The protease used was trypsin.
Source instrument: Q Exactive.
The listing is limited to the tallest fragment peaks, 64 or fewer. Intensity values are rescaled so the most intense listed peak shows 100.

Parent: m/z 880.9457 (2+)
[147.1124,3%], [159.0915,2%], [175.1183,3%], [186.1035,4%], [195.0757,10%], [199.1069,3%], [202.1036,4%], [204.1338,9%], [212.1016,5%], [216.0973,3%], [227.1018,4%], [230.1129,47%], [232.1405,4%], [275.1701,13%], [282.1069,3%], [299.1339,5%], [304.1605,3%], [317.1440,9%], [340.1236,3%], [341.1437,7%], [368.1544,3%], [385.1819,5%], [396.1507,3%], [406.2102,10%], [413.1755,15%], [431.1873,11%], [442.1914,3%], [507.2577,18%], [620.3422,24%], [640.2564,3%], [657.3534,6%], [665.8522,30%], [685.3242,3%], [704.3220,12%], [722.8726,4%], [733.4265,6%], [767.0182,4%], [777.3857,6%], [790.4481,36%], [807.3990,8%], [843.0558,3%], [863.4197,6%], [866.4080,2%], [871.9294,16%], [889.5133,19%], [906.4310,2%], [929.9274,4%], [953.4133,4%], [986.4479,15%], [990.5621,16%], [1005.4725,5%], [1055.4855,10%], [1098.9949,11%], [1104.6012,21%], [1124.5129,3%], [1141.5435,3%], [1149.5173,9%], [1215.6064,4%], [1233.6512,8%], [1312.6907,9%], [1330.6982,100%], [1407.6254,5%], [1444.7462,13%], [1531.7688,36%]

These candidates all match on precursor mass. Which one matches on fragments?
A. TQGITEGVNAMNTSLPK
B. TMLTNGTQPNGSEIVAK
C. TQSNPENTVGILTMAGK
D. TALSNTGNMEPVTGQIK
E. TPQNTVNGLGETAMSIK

C; TQSNPENTVGILTMAGK. b and y ions matched: 3 for A, 1 for B, 21 for C, 1 for D and 2 for E.

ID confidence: very high, 99%
Assignments: [(147.1124, "y1"), (204.1338, "y2"), (275.1701, "y3"), (406.2102, "y4"), (507.2577, "y5"), (620.3422, "y6"), (733.4265, "y7"), (790.4481, "y8"), (889.5133, "y9"), (990.5621, "y10"), (1104.6012, "y11"), (1233.6512, "y12"), (1330.6982, "y13"), (665.8522, "y13++"), (1444.7462, "y14"), (722.8726, "y14++"), (1531.7688, "y15"), (230.1129, "b2"), (317.1440, "b3"), (431.1873, "b4"), (1141.5435, "b11"), (1312.6907, "y13-H2O"), (212.1016, "b2-H2O"), (299.1339, "b3-H2O"), (413.1755, "b4-H2O"), (640.2564, "b6-NH3"), (1124.5129, "b11-NH3"), (871.9294, "prec-H2O++"), (199.1069, "int. PE-CO"), (216.0973, "int. QS"), (227.1018, "int. PE"), (341.1437, "int. NPE"), (442.1914, "int. PENT")]